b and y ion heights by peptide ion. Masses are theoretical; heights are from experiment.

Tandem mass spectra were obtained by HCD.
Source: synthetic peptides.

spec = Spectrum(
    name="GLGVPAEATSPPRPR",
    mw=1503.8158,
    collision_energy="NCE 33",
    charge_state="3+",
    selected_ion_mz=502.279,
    mz_values=np.array([171.113,175.119,228.134,272.172,311.693,327.203,355.209,405.733,441.251,505.773,541.291,589.817,622.378,667.862,709.410,810.458,881.495,1010.538]),
    intensity_values=np.array([10,2,21,3,2,3,1,1,8,9,11,100,7,15,4,4,3,2]),
    ion=["b2","y1","b3","y2","y5++","b4","y6++","y7++","y8++","y9++","y10++","y11++","y5","y13++","y6","y7","y8","y9"]
)

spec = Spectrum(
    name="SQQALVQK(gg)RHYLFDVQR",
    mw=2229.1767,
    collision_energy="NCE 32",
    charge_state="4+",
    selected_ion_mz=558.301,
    mz_values=np.array([175.119,216.098,303.178,344.156,385.219,402.246,415.194,492.600,517.273,528.278,535.287,539.277,568.309,606.004,617.328,629.683,664.341,672.369,738.397,777.425,802.426,851.960,857.463,908.502,940.489,944.021,1077.548]),
    intensity_values=np.array([19,77,8,8,3,54,3,3,24,4,10,4,34,47,20,100,72,54,29,47,87,89,5,54,28,25,7]),
    ion=["y1","b2","y2","b3","b9+++","y3","b4","y10+++","y4","b5","y11+++","y8++","y12+++","y13+++","y9++","y14+++","y5","y15+++","y10++","y6","y11++","y12++","b13++","y13++","y7","y14++","y8"]
)

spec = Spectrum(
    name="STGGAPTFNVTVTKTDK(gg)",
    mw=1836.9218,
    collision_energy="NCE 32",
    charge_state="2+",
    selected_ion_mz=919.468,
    mz_values=np.array([189.087,261.156,303.130,374.167,376.183,477.230,572.267,605.325,706.373,719.336,732.888,768.407,789.394,805.441,833.379,906.489,932.447,1005.557,1119.600,1266.669,1361.706,1367.717,1464.769,1535.806]),
    intensity_values=np.array([11,32,24,20,23,39,4,49,95,6,40,5,13,37,4,100,8,36,47,26,5,14,64,3]),
    ion=["b2","y1","b4","b5","y2","y3","b7","y4","y5","b8","y12++","y13++","b16++","y6","b9","y7","b10","y8","y9","y10","b14","y11","y12","y13"]
)

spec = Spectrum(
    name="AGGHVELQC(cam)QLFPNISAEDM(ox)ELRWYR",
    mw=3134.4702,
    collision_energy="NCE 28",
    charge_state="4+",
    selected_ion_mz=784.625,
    mz_values=np.array([129.066,175.119,323.146,332.674,396.704,422.215,476.719,524.262,535.266,540.748,551.257,592.779,597.290,599.286,648.309,657.301,664.341,670.824,692.819,736.335,792.400,792.877,849.899,898.425,952.431,971.959,1028.501,1069.525,1080.489,1092.531,1172.546,1193.573,1340.642]),
    intensity_values=np.array([1,4,3,2,11,8,13,3,4,19,10,2,16,16,6,2,16,2,4,13,29,8,11,100,8,30,13,3,15,2,2,10,6]),
    ion=["b2","y1","b4","b7++","b8++","b5","b9++","y3","y7++","b10++","b6","y8++","b11++","y14+++","y15+++","y9++","b7","b12++","y10++","y11++","b8","y12++","y13++","y14++","b9","y15++","y16++","y7","b10","y17++","y18++","b11","b12"]
)

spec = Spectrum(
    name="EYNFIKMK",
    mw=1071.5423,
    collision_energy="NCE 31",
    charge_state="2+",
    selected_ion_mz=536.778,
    mz_values=np.array([147.113,278.153,293.113,333.704,390.725,406.248,407.156,472.257,519.332,554.225,666.401,780.444,926.444,943.507]),
    intensity_values=np.array([42,62,20,8,18,72,16,18,68,8,69,100,11,9]),
    ion=["y1","y2","b2","y5++","y6++","y3","b3","y7++","y4","b4","y5","y6","b7","y7"]
)

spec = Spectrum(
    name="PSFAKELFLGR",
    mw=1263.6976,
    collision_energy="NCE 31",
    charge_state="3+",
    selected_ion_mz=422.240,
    mz_values=np.array([175.119,185.092,232.140,246.650,266.150,330.671,332.160,345.224,387.213,403.198,431.761,467.279,492.293,531.293,540.814,584.330,605.377,660.335,734.420,773.419,862.515,920.488,933.552]),
    intensity_values=np.array([19,22,35,2,1,8,18,66,2,13,22,15,100,4,10,28,71,6,82,2,28,1,24]),
    ion=["y1","b2","y2","y4++","b5++","b6++","b3","y3","b7++","b4","y7++","y8++","y4","b5","y9++","y10++","y5","b6","y6","b7","y7","b8","y8"]
)